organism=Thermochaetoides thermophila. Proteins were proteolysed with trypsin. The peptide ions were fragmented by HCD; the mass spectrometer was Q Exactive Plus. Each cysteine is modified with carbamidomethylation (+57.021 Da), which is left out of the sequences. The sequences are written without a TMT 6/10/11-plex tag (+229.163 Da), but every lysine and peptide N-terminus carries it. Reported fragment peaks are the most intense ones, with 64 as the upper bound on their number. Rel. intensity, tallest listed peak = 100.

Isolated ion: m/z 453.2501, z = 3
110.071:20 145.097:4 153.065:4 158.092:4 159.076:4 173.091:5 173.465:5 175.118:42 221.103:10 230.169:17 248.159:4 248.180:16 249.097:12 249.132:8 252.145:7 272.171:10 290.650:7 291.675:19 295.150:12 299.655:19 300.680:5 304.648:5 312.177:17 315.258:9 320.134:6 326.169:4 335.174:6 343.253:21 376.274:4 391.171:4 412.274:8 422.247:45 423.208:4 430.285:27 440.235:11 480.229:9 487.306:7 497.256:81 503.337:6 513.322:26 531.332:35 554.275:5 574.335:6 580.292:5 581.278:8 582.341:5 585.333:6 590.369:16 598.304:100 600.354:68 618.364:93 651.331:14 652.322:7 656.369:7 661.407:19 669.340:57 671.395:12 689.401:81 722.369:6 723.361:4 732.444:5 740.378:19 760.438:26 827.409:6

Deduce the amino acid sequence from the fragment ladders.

From precursor m/z 453.2501 and charge 3+, the neutral mass comes to 1356.728 Da.

With water plus a proton (19.018) as the starting point, the y ladder from the C-terminus reads:
y1 175.118: +156.100 = R
y2 312.177: +137.059 = H
y3 440.235: +128.058 = Q
y4 497.256: +57.021 = G
y5 598.304: +101.048 = T
y6 669.340: +71.036 = A
y7 740.378: +71.038 = A
y8 827.409: +87.031 = S
Subtract the last y ion from the whole peptide (MH+): 530.33 = an unresolved gap

Here is the b series, read from the N-terminus and starting from a proton (1.007):
b1 343.253: +342.246 = L/I with the terminal +229.16
b2 430.285: +87.032 = S
b3 531.332: +101.047 = T
b4 618.364: +87.032 = S
b5 689.401: +71.037 = A
b6 760.438: +71.037 = A

Match = ISTSAATGQHR, mass (calc.) = 1356.731 Da. The steps do not tell L from I, so the letters chosen there are not shown by the ladders.

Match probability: 0.99
Assigned peaks:
110.071 imm H
145.097 internal AT-CO
158.092 y1-NH3
159.076 internal SA
173.091 internal AT
175.118 y1
230.169 intact tag
249.132 y4(2+)
290.650 y5-H2O(2+)
295.150 y2-NH3
299.655 y5(2+)
312.177 y2
315.258 a1
326.169 y6-H2O(2+)
335.174 y6(2+)
343.253 b1
412.274 b2-H2O
423.208 y3-NH3
430.285 b2
440.235 y3
480.229 y4-NH3
497.256 y4
503.337 a3
513.322 b3-H2O
531.332 b3
580.292 y5-H2O
581.278 y5-NH3
590.369 a4
598.304 y5
600.354 b4-H2O
618.364 b4
651.331 y6-H2O
661.407 a5
669.340 y6
671.395 b5-H2O
689.401 b5
722.369 y7-H2O
732.444 a6
740.378 y7
760.438 b6
827.409 y8